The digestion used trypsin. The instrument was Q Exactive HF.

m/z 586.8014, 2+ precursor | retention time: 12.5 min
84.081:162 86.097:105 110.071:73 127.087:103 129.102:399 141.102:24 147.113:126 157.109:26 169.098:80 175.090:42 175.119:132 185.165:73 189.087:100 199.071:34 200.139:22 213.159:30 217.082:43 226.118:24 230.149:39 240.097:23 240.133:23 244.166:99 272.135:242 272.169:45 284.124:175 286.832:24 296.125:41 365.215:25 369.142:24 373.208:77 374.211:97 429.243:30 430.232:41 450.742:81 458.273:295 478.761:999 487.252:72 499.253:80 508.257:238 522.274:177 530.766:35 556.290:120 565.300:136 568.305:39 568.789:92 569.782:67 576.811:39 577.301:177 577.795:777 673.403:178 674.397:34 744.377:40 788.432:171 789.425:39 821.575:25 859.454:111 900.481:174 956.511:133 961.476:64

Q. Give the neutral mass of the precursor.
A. 1171.588 Da, the result of (m/z minus 1.00728) times 2.

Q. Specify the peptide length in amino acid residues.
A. 11 residues in total.

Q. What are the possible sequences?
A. ESPADSKPSVR
Match probability: 99%
Other possibilities: none

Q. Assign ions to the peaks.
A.
ion	m/z
y1	175.119
y4	458.273
y6	673.403
y7	788.432
y8	859.454
y8++	430.232
y9	956.511
y9++	478.761
y10++	522.274
b2	217.082
y1-H2O	157.109
b2-H2O	199.071
b3-H2O	296.125
a2	189.087
parent-H2O++	577.795
PA-CO internal	141.102
PA internal	169.098
PAD internal	284.124
PADSK internal	499.253
immonium K-NH3	84.081

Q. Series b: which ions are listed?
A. b2.

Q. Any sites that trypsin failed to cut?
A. Zero.

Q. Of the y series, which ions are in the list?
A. y1, y4, y6, y7, y8, y9 and y10.